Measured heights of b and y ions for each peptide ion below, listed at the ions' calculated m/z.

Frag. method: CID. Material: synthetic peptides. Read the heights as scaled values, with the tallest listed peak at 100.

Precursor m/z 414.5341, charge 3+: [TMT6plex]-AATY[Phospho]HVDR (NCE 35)
389.2143 = 100 <y3>
471.1975 = 79 <y7 2+>
427.1940 = 69 <b5 2+>
175.1190 = 60 <y1>
534.2416 = 59 <b7 2+>
263.6403 = 46 <y4 2+>
290.1459 = 33 <y2>
526.2732 = 33 <y4>
476.7282 = 29 <b6 2+>
473.2921 = 24 <b3>
372.2444 = 21 <b2>
385.1551 = 21 <y5 2+>
716.3218 = 18 <b4>
301.2073 = 11 <b1>
435.6789 = 8 <y6 2+>
769.3029 = 5 <y5>
853.3807 = 3 <b5>
870.3506 = 1 <y6>

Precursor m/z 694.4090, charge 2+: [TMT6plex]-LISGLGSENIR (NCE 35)
932.4796 = 100 <y9>
1045.5636 = 97 <y10>
343.2543 = 67 <b1>
456.3383 = 45 <b2>
845.4476 = 37 <y8>
986.5720 = 34 <b8>
1100.6149 = 33 <b9>
713.4759 = 30 <b5>
600.3918 = 27 <b4>
675.3420 = 27 <y6>
402.2459 = 25 <y3>
543.3704 = 23 <b3>
770.4974 = 23 <b6>
857.5294 = 18 <b7>
1213.6990 = 17 <b10>
788.4261 = 12 <y7>
618.3206 = 7 <y5>
288.2030 = 4 <y2>
531.2885 = 3 <y4>

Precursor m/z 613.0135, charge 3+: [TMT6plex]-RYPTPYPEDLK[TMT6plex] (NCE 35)
674.8404 = 100 <b9 2+>
489.3598 = 91 <y2>
830.4821 = 81 <y5>
604.3867 = 65 <y3>
504.2792 = 52 <b6 2+>
415.7447 = 42 <y5 2+>
376.2757 = 27 <y1>
1007.5512 = 27 <b6>
733.4293 = 18 <y4>
731.3824 = 15 <b10 2+>
552.8056 = 13 <b7 2+>
747.4351 = 12 <b4>
374.2212 = 10 <b4 2+>
1090.5981 = 7 <y7>
386.2713 = 6 <b1>
422.7476 = 6 <b5 2+>
549.3347 = 6 <b2>
993.5454 = 5 <y6>
545.8027 = 4 <y7 2+>
596.3266 = 3 <y8 2+>
617.3269 = 3 <b8 2+>
726.3846 = 3 <y10 2+>
245.1835 = 2 <y2 2+>
1191.6459 = 2 <y8>
1348.6735 = 2 <b9>
323.6974 = 1 <b3 2+>
497.2764 = 1 <y6 2+>
644.8530 = 1 <y9 2+>
646.3874 = 1 <b3>

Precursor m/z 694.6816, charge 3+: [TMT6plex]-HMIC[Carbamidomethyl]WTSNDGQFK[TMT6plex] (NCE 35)
780.3503 = 100 <b11 2+>
523.3442 = 85 <y2>
853.8845 = 54 <b12 2+>
376.2757 = 40 <y1>
771.3843 = 40 <b4>
708.4242 = 38 <y4>
611.3537 = 26 <b3>
957.4636 = 19 <b5>
823.4511 = 18 <y5>
630.2968 = 17 <b8 2+>
651.4027 = 13 <y3>
1024.5261 = 13 <y7>
716.3210 = 12 <b10 2+>
1058.5114 = 12 <b6>
529.7593 = 11 <b6 2+>
937.4941 = 10 <y6>
386.1958 = 8 <b4 2+>
479.2354 = 8 <b5 2+>
512.7667 = 7 <y7 2+>
498.2696 = 6 <b2>
563.2905 = 6 <y8 2+>
656.3302 = 6 <y9 2+>
736.3455 = 6 <y10 2+>
573.2753 = 4 <b7 2+>
1125.5737 = 4 <y8>
1145.5433 = 4 <b7>
367.2291 = 3 <b1>
469.2507 = 3 <y6 2+>
412.2292 = 1 <y5 2+>
792.8875 = 1 <y11 2+>
1431.6346 = 1 <b10>

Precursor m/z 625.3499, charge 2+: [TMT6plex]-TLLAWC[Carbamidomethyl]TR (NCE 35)
557.3860 = 100 <b3>
919.4818 = 64 <y7>
806.3978 = 59 <y6>
693.3137 = 57 <y5>
814.5024 = 53 <b5>
444.3019 = 52 <b2>
331.2179 = 37 <b1>
628.4232 = 36 <b4>
974.5331 = 28 <b6>
1075.5808 = 18 <b7>
436.1973 = 9 <y3>
276.1666 = 8 <y2>
347.1605 = 4 <y5 2+>
311.6419 = 2 <y4 2+>

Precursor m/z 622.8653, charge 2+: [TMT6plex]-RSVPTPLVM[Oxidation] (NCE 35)
540.3423 = 100 <b8 2+>
490.8082 = 47 <b7 2+>
770.4722 = 19 <b5>
475.2585 = 16 <y4>
980.6090 = 16 <b7>
572.3718 = 12 <b3>
1079.6775 = 12 <b8>
265.1216 = 6 <y2>
673.3589 = 6 <y6>